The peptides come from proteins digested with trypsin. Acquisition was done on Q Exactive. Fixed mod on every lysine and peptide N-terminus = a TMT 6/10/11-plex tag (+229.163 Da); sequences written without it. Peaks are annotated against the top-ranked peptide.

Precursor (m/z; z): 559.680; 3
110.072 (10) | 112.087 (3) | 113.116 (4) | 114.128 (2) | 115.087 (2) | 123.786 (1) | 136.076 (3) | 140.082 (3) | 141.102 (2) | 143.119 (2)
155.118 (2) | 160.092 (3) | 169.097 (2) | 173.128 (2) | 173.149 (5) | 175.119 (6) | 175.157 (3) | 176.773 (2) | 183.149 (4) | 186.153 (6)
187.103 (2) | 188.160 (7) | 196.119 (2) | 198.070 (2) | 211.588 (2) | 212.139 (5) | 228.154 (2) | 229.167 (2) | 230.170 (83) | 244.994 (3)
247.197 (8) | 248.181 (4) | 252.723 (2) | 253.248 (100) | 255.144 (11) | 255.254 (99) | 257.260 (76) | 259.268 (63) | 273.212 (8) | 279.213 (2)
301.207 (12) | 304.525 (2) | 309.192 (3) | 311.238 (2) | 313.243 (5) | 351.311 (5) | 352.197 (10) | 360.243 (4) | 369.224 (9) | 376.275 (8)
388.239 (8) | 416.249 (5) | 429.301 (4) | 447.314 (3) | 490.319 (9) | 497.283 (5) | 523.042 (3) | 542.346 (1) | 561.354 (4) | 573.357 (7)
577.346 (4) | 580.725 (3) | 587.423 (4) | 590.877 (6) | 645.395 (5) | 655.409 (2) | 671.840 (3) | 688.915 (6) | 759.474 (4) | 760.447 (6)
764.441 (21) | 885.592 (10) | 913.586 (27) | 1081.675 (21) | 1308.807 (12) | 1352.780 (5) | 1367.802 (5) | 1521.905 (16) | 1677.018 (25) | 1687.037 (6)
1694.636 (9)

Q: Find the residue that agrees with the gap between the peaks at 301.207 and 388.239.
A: The interval measures 87.032 and matches serine (S), residue mass 87.032.

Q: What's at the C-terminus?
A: Arginine, i.e. R.

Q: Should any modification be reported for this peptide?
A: The answer is no.

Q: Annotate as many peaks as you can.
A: 175.119 -> y1 | 369.224 -> y3 | 497.283 -> y4 | 764.441 -> y7 | 561.354 -> y8^2 | 645.395 -> y10^2 | 688.915 -> y11^2 | 301.207 -> b1 | 388.239 -> b2 | 913.586 -> b5 | 1081.675 -> b7 | 590.877 -> b8^2 | 1308.807 -> b9 | 255.144 -> y2-NH3 | 352.197 -> y3-NH3 | 273.212 -> a1 | 360.243 -> a2 | 885.592 -> a5 | 1677.018 -> precursor | 112.087 -> immonium R-NH3 | 230.170 -> cleaved tag

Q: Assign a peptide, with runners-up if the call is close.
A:
1. ASPAKPAVQPPR (99%)

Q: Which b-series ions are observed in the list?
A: b1, b2, b5, b7, b8 and b9.

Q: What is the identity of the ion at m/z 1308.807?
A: Peak at m/z 1308.807, assigned b9: the first 9 residues (ASPAKPAVQ), charge 1+.

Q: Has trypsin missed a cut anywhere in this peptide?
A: No, none.

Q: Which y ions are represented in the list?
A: y1, y3, y4, y7, y8, y10 and y11.